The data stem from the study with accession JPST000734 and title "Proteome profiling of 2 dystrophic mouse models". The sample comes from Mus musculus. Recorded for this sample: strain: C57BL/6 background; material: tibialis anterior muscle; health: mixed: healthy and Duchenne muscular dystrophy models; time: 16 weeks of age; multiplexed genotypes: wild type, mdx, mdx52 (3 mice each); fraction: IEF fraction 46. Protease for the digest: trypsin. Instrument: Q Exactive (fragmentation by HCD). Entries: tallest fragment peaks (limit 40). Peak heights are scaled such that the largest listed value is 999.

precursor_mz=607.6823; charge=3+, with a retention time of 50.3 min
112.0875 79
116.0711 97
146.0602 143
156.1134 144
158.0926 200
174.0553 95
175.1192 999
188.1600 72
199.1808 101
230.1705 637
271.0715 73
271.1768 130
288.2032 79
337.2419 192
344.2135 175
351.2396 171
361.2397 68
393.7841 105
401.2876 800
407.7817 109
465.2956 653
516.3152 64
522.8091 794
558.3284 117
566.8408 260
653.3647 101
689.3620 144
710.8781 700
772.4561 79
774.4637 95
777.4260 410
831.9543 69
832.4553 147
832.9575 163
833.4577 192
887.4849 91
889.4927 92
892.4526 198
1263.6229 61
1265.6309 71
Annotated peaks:
Imm-R-17: 112.0875
y1-17: 158.0926
y1: 175.1192
whole tag: 230.1705
y2-17: 271.1768
y2: 288.2032
b1: 344.2135
b2^2: 351.2396
y3: 401.2876
b3^2: 407.7817
b4^2: 465.2956
y4: 516.3152
b5^2: 522.8091
b6^2: 558.3284
b7^2: 653.3647
y5-17: 689.3620
b8^2: 710.8781
y6: 777.4260
y7: 892.4526
Call: (tmt)-NK(tmt)LDDAW(kyn)DLLR (confidence 0.90)
Calculated monoisotopic mass: 1820.0198 Da
Precursor error: +2.9 ppm
Intensity explained: 73%
Backbone bonds with an ion: 10 of 10
From protein: Laminin subunit alpha-2 (Lama2, Q60675)
Protein positions: 1777-1787
Organism: Mus musculus
Precursor neutral mass: 1820.025 Da